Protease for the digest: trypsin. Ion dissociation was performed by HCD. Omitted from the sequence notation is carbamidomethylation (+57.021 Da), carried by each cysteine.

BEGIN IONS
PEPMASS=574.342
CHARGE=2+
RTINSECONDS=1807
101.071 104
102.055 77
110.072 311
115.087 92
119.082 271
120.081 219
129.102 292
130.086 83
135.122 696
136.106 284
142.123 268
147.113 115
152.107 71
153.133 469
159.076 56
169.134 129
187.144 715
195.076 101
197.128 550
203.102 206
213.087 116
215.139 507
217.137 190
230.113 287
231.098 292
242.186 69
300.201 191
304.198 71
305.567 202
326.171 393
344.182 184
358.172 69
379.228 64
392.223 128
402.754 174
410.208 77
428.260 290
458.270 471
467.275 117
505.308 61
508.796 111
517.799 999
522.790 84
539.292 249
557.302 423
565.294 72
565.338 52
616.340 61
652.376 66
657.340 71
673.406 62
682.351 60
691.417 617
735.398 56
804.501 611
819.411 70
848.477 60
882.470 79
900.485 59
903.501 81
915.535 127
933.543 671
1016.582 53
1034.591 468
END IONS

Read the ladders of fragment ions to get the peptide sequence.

Since the precursor at m/z 574.342 has charge 2+, its neutral mass is 1146.669 Da.

The y series is read from the C-terminus and starts from water plus a proton (19.018):
y1 153.133: +134.115 = K(+6.02)
y2 300.201: +147.068 = F
y? 428.260: +128.059 = a gap, perhaps Q, or A + G
y? 557.302: +129.042 = E
y? 691.417: +134.115 = K(+6.02)
y? 804.501: +113.084 = L/I
y? 933.543: +129.042 = E
y? 1034.591: +101.048 = T
Last y ion to whole peptide (MH+): 113.09 = L/I

With a proton (1.007) as the starting point, the b ladder from the N-terminus reads:
b2 215.139: +214.132 = a gap, perhaps L/I + T
b3 344.182: +129.043 = E
b? 848.477: +504.295 = a gap (residues unknown)
The whole peptide (MH+ - H2O) lies 281.19 above the last b ion, matching a gap (residues unknown)

These steps get as far as LTELK[Label:13C(6)]E<gap 128.059>FK[Label:13C(6)], leaving the gaps open. L stands for leucine or isoleucine, which have the same mass.

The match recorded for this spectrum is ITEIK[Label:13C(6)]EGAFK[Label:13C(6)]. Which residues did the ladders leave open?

- GA: calculated 128.059, observed 128.059
Calculated mass 1146.669 Da; observed 1146.669 Da.

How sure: 99%
Assigned peaks:
y9++ 517.799
a2+ 187.144
y1-H2O+ 135.122
y8+ 933.543
y6+ 691.417
y7+ 804.501
b2-H2O+ 197.128
b2+ 215.139
y8-H2O++ 458.270
y1+ 153.133
y9+ 1034.591
y5+ 557.302
b3-H2O+ 326.171
internal-TE 231.098
y4+ 428.260
y1-NH3+ 136.106
y5-H2O+ 539.292
Imm-F 120.081
internal-TE-CO 203.102
y2+ 300.201
b3+ 344.182
y7++ 402.754
internal-K[Label:13C(6)]EGA 392.223
y8-H2O+ 915.535
y8++ 467.275
internal-TE-H2O 213.087
y9-H2O++ 508.796
Imm-E 102.055
y6-H2O+ 673.406
b8+ 848.477
y9-H2O+ 1016.582
precursor-H2O++ 565.338